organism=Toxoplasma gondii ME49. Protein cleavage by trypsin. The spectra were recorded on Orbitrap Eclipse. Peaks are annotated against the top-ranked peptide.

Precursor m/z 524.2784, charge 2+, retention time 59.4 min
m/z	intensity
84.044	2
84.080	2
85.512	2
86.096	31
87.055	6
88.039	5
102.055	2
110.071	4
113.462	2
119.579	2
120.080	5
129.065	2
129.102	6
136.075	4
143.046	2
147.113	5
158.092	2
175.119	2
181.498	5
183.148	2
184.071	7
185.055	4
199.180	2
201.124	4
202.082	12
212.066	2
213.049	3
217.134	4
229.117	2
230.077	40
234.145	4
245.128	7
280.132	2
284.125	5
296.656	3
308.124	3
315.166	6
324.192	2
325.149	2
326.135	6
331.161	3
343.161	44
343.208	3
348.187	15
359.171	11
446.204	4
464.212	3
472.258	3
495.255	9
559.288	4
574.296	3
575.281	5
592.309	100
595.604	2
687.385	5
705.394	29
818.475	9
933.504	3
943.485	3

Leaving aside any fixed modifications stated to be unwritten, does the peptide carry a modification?
No modifications to list.

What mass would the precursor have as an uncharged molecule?
First m/z − 1.00728, then × 2: 1046.542 Da.

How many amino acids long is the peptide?
9 residues long.

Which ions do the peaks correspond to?
84.080 imm. K-NH3 | 86.096 imm. L/I | 87.055 a(1) | 88.039 imm. D | 120.080 imm. F | 129.102 y(1)-H2O | 147.113 y(1) | 201.124 internal DL-CO | 202.082 a(2) | 212.066 b(2)-H2O | 213.049 b(2)-NH3 | 217.134 internal PF-CO | 229.117 internal DL | 230.077 b(2) | 234.145 y(2) | 245.128 internal PF | 296.656 y(5)²⁺ | 315.166 a(3) | 325.149 b(3)-H2O | 326.135 b(3)-NH3 | 331.161 y(3)-NH3 | 343.161 b(3) | 348.187 y(3) | 359.171 internal PFN | 446.204 internal PFNS | 472.258 internal LPFN | 495.255 y(4) | 574.296 y(5)-H2O | 575.281 y(5)-NH3 | 592.309 y(5) | 687.385 y(6)-H2O | 705.394 y(6) | 818.475 y(7) | 933.504 y(8)

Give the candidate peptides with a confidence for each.
#1 NDLLPFNSK (high, 99%)

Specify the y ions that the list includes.
y1, y2, y3, y4, y5, y6, y7 and y8.

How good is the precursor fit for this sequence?
The error is +2.5 ppm, given a calculated m/z of 524.2771.

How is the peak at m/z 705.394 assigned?
m/z 705.394 is assigned as y(6), that is, the last 6 residues (LPFNSK), charge 1+.

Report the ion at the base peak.
The signal at m/z 592.309 is annotated y(5): the last 5 residues (PFNSK), charge 1+.